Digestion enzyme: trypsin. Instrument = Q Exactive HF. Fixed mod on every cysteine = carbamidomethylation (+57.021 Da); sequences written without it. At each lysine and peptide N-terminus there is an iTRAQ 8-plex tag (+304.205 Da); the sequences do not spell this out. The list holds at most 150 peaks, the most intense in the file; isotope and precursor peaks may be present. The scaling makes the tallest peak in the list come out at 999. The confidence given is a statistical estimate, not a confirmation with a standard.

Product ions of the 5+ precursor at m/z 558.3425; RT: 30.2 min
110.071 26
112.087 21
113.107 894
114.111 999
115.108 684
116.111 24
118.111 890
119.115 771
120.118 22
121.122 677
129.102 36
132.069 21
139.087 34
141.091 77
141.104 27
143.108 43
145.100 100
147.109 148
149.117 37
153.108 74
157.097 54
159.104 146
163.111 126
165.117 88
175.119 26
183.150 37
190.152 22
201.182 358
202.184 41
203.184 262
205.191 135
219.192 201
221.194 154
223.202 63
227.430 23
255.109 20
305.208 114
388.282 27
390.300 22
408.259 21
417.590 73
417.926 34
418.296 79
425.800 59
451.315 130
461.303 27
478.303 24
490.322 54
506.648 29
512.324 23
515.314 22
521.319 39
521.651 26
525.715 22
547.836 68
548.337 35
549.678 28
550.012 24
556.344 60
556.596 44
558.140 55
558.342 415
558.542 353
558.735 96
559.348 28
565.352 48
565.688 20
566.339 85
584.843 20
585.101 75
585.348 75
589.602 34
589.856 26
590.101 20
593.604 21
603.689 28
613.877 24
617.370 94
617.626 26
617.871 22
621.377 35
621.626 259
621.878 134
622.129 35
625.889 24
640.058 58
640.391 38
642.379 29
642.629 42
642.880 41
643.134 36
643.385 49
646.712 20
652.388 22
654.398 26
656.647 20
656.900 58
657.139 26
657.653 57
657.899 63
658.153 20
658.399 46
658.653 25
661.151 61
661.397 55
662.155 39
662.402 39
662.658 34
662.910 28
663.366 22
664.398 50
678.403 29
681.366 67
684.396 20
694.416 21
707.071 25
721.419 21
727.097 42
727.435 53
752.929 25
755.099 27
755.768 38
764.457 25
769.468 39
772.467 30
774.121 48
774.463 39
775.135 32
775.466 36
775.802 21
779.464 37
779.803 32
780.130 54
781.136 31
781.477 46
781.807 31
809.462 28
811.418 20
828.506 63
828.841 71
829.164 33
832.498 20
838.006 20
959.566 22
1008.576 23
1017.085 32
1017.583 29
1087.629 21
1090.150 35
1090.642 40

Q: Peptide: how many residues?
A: 13 residues.

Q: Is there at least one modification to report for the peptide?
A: No reportable modification.

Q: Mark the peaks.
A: 112.087 R-NH3 immonium, 113.107 reporter, 114.111 reporter, 115.108 reporter, 116.111 reporter, 118.111 reporter, 119.115 reporter, 120.118 reporter, 121.122 reporter, 305.208 intact tag, 390.300 a1, 417.590 b5^3+, 417.926 b5^3+ M+1, 418.296 b1, 425.800 b2^2+, 451.315 y1, 490.322 b3^2+, 521.319 b8^3+, 521.651 b8^3+ M+1, 547.836 b4^2+, 548.337 b4^2+ M+1, 558.342 precursor^5+, 558.542 precursor^5+ M+1, 565.352 y9^3+, 565.688 y9^3+ M+1, 566.339 y2, 603.689 y10^3+, 613.877 y5^2+, 617.370 b5-NH3^2+, 617.871 b5-NH3^2+ M+1, 625.889 b5^2+, 646.712 y11^3+, 663.366 y3-H2O, 664.398 y6^2+, 681.366 y3, 769.468 y8^2+, 772.467 b8-H2O^2+, 838.006 b9^2+

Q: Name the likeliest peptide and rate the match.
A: IKEDRPITIKDDK
Probability correct: 0.99
Close rivals: -

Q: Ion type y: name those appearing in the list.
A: y1, y2, y3, y5, y6, y8, y9, y10 and y11.

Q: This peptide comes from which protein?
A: Vacuolar protein sorting-associated protein 28 homolog (VPS28, A0A452FCQ3), residues 110 to 122.